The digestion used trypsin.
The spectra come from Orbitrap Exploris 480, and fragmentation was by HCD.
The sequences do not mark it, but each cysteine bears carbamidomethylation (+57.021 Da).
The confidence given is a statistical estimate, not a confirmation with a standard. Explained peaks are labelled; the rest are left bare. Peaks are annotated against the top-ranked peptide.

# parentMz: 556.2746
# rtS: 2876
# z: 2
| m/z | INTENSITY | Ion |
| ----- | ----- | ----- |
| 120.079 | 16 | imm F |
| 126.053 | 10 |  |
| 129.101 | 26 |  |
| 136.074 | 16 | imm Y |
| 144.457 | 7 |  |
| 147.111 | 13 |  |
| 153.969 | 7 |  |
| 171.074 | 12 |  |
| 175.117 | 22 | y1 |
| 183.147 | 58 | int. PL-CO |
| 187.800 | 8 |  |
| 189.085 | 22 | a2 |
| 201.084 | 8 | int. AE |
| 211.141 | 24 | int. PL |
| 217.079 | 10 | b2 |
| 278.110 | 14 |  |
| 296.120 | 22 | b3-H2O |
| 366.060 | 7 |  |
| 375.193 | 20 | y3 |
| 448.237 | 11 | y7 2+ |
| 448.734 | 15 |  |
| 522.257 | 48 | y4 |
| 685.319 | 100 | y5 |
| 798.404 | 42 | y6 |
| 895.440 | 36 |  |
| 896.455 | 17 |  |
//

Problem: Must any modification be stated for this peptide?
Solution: Negative.

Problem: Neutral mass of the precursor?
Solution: With 1.00728 as the proton mass, (m/z − 1.00728) × 2 = 1110.535 Da.

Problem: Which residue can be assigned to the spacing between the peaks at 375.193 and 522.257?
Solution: Observed 147.064, residue mass 147.068, matched to phenylalanine (F).

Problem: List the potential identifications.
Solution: ESPLYFAER - almost certain, 99%

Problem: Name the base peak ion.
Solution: The peak at m/z 685.319 comes from y5, that is, the last 5 residues (YFAER), charge 1+.

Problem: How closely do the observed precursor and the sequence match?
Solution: The deviation from the calculated m/z of 556.2746 is +0.1 ppm.

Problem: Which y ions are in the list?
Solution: y1, y3, y4, y5, y6 and y7.